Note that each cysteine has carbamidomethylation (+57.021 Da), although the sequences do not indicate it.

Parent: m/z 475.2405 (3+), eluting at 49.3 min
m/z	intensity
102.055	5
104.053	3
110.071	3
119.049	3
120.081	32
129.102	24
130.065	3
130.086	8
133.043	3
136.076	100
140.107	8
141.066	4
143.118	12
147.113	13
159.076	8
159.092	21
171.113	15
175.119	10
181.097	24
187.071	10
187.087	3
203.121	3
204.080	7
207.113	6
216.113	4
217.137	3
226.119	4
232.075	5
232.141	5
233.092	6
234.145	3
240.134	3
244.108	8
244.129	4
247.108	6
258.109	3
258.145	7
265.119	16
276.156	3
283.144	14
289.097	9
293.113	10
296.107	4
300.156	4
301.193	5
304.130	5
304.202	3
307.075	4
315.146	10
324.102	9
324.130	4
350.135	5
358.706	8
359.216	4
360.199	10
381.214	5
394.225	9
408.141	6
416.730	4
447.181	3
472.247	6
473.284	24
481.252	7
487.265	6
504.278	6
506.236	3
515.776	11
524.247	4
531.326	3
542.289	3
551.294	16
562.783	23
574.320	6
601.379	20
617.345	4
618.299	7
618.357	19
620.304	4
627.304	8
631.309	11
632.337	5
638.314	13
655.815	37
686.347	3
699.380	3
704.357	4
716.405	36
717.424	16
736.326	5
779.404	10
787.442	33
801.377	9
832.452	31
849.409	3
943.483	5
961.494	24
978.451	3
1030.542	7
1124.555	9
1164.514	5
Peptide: LGEYEDVSRVEK (0.99)
Elemental formula: C61H98N16O23
Error: +0.4 ppm
Intensity explained: 41%
Bond coverage: 10 of 11
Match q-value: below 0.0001
Species: Homo sapiens
Order taken from the database: R9-V10
Peak annotations: 147.113 = y1, 276.156 = y2, 531.326 = y4, 618.357 = y5, 717.424 = y6, 359.216 = y6²⁺, 832.452 = y7, 416.730 = y7²⁺, 961.494 = y8, 481.252 = y8²⁺, 1124.555 = y9, 562.783 = y9²⁺, 627.304 = y10²⁺, 655.815 = y11²⁺, 171.113 = b2, 300.156 = b3, 129.102 = y1-H2O, 130.086 = y1-NH3, 258.145 = y2-H2O, 943.483 = y8-H2O, 472.247 = y8-H2O²⁺, 618.299 = y10-H2O²⁺, 143.118 = a2, 350.135 = int. GEY, 408.141 = int. YED, 102.055 = imm(E), 136.076 = imm(Y)
Further peaks fit a co-eluting peptide: YCAGWADKIQGR (3+), giving 175.119 = y1, 232.141 = y2, 324.102 = b2, 360.199 = y3, 473.284 = y4, 601.379 = y5, 716.405 = y6, 787.442 = y7, 1030.542 = y9

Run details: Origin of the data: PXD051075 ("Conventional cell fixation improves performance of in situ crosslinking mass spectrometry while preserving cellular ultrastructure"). Species in the dataset: Escherichia coli and Homo sapiens. Live, formaldehyde-fixed or fixed+permeabilized A549 cells labeled with 1 mM NHS ester for 30 min, Tris-quenched, formaldehyde reversed by boiling, SP3 cleanup, trypsin digest, C18 ZipTip; nanoLC C18 50 cm, Orbitrap Eclipse DDA stepped HCD. The sample: strain: A549; material: cells; treatment: no fixation; dose: 1 mM labeling reagent; time: 30 min labeling; medium: Ham's F-12K with 10% FBS. The proteins were cleaved with trypsin. Instrument and fragmentation method: Orbitrap Eclipse, HCD.